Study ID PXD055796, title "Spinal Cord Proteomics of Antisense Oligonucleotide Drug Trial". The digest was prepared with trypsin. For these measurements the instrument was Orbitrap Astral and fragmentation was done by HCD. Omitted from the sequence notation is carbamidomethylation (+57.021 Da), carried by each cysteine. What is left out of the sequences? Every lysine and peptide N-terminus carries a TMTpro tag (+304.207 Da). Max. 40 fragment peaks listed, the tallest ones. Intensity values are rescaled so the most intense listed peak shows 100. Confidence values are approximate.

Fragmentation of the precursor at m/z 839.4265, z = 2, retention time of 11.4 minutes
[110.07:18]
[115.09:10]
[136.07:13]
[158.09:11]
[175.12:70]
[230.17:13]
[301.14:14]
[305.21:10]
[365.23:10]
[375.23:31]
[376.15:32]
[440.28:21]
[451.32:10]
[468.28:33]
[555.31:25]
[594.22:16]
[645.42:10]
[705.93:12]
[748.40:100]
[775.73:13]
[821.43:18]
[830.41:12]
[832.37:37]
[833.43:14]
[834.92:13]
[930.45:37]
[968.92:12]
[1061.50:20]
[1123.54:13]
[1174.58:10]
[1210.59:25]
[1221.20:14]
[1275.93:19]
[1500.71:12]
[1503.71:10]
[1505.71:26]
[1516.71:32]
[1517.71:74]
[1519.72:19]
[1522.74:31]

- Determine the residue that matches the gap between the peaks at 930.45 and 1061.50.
  Measured gap 131.05 versus residue mass 131.04: a match to methionine (M).

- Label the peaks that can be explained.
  {"imm. Y": 136.07, "y1-NH3": 158.09, "y1": 175.12, "whole tag": 305.21, "y3": 375.23, "internal PYD": 376.15, "a1": 440.28, "b1": 468.28, "b2": 555.31, "y6": 748.40, "prec-H2O++": 830.41, "b5": 930.45, "b6": 1061.50, "y9": 1123.54, "b7": 1174.58, "y10": 1210.59}

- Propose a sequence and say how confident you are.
  1. YSPYDMLESIR: 99%

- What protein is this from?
  Annexin A2 (ANXA2, P07355), residues 235 to 245 (not unique: other genes encoding it, 1).

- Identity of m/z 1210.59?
  The signal at m/z 1210.59 corresponds to y10, namely the last 10 residues (SPYDMLESIR), charge 1+.

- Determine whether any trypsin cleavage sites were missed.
  Zero.